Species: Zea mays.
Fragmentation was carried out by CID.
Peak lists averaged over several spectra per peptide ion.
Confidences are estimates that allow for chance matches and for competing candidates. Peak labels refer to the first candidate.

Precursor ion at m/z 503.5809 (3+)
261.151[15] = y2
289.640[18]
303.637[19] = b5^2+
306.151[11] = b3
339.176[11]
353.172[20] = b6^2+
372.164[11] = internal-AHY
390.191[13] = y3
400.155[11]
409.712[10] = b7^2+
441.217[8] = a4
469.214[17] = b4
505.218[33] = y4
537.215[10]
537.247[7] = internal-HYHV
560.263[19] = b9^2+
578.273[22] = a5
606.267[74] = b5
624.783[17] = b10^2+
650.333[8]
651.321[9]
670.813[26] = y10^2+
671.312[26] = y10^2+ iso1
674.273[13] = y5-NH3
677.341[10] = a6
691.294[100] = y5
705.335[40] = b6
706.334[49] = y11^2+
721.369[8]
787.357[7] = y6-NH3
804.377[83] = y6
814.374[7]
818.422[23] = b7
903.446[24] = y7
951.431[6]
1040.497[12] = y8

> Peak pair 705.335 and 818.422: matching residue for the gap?
The interval measures 113.087 and matches leucine or isoleucine (L/I), residue mass 113.084.

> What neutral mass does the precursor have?
It is 1507.721 Da, since (m/z − 1.00728) × 3 gives that value.

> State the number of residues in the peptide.
It has 12 residues.

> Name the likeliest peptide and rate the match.
PAHYHVLWDENK
Estimated probability: 99%
Runners-up: n/a

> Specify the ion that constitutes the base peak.
m/z 691.294 is assigned as y5, that is, the last 5 residues (WDENK), charge 1+.

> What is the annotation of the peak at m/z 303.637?
m/z 303.637 = b5^2+; the first 5 residues (PAHYH), charge 2+.